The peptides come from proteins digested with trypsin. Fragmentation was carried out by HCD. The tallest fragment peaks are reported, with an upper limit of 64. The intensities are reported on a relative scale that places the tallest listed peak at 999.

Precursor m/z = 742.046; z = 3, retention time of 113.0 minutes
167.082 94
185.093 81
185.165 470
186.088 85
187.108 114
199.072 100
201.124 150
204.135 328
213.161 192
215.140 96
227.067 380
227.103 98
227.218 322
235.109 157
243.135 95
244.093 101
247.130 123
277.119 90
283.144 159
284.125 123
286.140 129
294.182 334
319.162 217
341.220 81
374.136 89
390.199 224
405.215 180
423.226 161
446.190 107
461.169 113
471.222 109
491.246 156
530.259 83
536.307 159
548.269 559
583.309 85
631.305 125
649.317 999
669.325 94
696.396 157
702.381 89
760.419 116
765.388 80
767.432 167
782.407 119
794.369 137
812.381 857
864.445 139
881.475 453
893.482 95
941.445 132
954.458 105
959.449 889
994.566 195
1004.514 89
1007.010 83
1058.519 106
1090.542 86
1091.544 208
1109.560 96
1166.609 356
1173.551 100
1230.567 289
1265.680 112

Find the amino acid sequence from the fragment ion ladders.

The precursor sits at m/z 742.046 with charge 3+, so the neutral mass is 2223.116 Da.

Here is the y series, read from the C-terminus and starting from water plus a proton (19.018):
y2 204.135: +185.117 = a mass that would fit G + K
y3 319.162: +115.027 = D
y4 390.199: +71.037 = A
y5 491.246: +101.047 = T
y6 548.269: +57.023 = G
y7 649.317: +101.048 = T
y8 812.381: +163.064 = Y
y9 959.449: +147.068 = F
y10 1058.519: +99.070 = V
y11 1173.551: +115.032 = D
y12 1230.567: +57.016 = G
Gap from the last y ion to MH+: 993.56 = unidentified residues

The b series is read from the N-terminus and starts from a proton (1.007):
b2 213.161: +212.154 = a mass that would fit L/I + V
b ion 583.309: +370.148 = unidentified residues
b ion 696.396: +113.087 = L/I
b ion 767.432: +71.036 = A
b ion 881.475: +114.043 = N
b ion 994.566: +113.091 = L/I
b ion 1166.609: +172.043 = a mass that would fit D + G
b ion 1265.680: +99.071 = V

The steps fix {212.154}{370.148}LANLGDVFYTGTAD{185.117}, where a mass stands for residues that they leave open. L is written for L/I.

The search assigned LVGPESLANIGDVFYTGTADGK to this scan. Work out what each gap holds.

Gap 212.154 -> LV (212.152)
Gap 370.148 -> GPES (370.149)
Gap 185.117 -> GK (185.116)
The whole peptide comes to 2223.106 Da, against 2223.116 measured.

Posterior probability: 99%
Fragment annotation:
a2: 185.165
internal-AN: 186.088
y2-NH3: 187.108
internal-SL: 201.124
y2: 204.135
b2: 213.161
internal-PE: 227.103
internal-ADG: 244.093
internal-GPE: 284.125
internal-IGD: 286.140
y3: 319.162
y4: 390.199
y9-H2O 2+: 471.222
y5: 491.246
y6-H2O: 530.259
y6: 548.269
b6: 583.309
y7-H2O: 631.305
y7: 649.317
b7: 696.396
b8: 767.432
y8-H2O: 794.369
y8: 812.381
b9-NH3: 864.445
b9: 881.475
y9-H2O: 941.445
y9: 959.449
b10: 994.566
y10: 1058.519
b12: 1166.609
y11: 1173.551
y12: 1230.567
b13: 1265.680